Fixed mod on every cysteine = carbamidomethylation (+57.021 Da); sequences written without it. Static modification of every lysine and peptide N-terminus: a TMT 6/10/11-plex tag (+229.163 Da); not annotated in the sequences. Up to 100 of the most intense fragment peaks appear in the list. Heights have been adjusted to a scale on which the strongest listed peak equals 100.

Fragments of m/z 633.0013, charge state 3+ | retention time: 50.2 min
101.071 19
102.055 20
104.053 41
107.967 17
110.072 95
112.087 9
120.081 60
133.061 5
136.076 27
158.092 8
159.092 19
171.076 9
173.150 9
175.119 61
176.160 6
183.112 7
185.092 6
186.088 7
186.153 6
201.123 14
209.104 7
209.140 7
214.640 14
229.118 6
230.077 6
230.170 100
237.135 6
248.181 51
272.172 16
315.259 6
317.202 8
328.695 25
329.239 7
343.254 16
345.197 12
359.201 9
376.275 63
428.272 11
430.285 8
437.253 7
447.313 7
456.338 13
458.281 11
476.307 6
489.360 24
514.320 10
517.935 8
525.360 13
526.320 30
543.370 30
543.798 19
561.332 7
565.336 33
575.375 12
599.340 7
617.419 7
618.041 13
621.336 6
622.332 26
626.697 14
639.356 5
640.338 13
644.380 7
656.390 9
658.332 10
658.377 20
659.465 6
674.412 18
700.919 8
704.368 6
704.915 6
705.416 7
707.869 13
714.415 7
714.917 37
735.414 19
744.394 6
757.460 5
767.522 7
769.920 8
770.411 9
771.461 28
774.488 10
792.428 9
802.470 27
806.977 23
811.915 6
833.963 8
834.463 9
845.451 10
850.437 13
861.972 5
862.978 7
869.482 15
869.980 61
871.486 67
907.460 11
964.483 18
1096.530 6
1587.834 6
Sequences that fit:
1. IISMQMGGDLGQVYR	confident
PTMs: only the fixed ones
Formula: C79[13C]4H138N21[15N]O24S2
Calculated monoisotopic mass: 1895.9800 Da
Mass error: +1.1 ppm
Intensity explained: 29%
Backbone bonds with an ion: 12 of 14
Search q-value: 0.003
Protein: Arginine kinase (Q9NH48)
Measured neutral mass: 1895.982 Da
Residues whose order the peaks leave open: G11-Q12, V13-Y14
What each peak is:
* 101.071 = Q immonium
* 104.053 = M immonium
* 112.087 = R-NH3 immonium
* 136.076 = Y immonium
* 158.092 = y1-NH3
* 175.119 = y1
* 230.077 = int GGD
* 230.170 = whole tag
* 315.259 = a1
* 343.254 = b1
* 437.253 = y3
* 456.338 = b2
* 525.360 = b3-H2O
* 543.370 = b3
* 622.332 = y5
* 674.412 = b4
* 735.414 = y6
* 802.470 = b5
* 850.437 = y7
* 907.460 = y8
* 964.483 = y9

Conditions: This sample is of Eriocheir sinensis origin. Sample conditions: material: androgenic gland. Digestion enzyme: trypsin. Spectra were acquired by HCD fragmentation; the instrument was Q Exactive HF.